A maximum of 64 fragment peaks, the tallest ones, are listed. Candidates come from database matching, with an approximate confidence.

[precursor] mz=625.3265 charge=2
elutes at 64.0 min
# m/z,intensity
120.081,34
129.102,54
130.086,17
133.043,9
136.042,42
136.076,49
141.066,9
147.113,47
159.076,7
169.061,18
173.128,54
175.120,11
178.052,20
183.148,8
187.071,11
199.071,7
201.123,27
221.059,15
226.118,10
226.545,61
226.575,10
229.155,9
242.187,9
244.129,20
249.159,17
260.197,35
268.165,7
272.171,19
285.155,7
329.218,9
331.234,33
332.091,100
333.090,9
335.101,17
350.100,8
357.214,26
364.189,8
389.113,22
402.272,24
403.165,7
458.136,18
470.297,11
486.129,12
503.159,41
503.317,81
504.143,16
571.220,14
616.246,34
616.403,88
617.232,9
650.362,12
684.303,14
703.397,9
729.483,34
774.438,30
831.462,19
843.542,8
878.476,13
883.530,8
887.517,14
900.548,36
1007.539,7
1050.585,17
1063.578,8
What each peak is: [(332.09, "b3-H2O"), (616.40, "y6"), (503.32, "y5"), (129.10, "y1-H2O"), (147.11, "y1"), (503.16, "b5-H2O"), (900.55, "y9"), (260.20, "y2"), (616.25, "b6-H2O"), (729.48, "y7"), (331.23, "y3"), (357.21, "internal ITAA"), (402.27, "y4"), (389.11, "b4-H2O"), (244.13, "internal TAA"), (169.06, "b2-H2O"), (130.09, "y1-NH3"), (335.10, "internal M[Dioxidation]GN"), (504.14, "b5-NH3"), (221.06, "internal GM[Dioxidation]"), (187.07, "b2"), (226.12, "internal TAA-H2O"), (242.19, "y2-H2O"), (350.10, "b3"), (1063.58, "y10"), (883.53, "y9-NH3"), (285.16, "internal GNI"), (159.08, "a2")]
Proposed peptides:
1) EGM[Dioxidation]GNIITAALK (90%)
Modified residues: dioxidation on M3 | Molecular formula: C52H92N14O19S | Theoretical neutral mass: 1248.6384 Da | Explained intensity: 57% | Protein's organism: Fervidobacterium pennivorans | Order not fixed by the main ion series: E1-G2, G4-N5

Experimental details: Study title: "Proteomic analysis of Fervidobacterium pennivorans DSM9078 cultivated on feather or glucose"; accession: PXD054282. Sample: Fervidobacterium pennivorans DSM 9078. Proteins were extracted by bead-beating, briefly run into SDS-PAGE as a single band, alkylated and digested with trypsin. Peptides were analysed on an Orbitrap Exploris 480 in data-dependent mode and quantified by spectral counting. Experimental condition: strain: DSM 9078; genome: CP003260. Enzymatic digestion was performed using trypsin. Spectra were acquired on Orbitrap Exploris 480.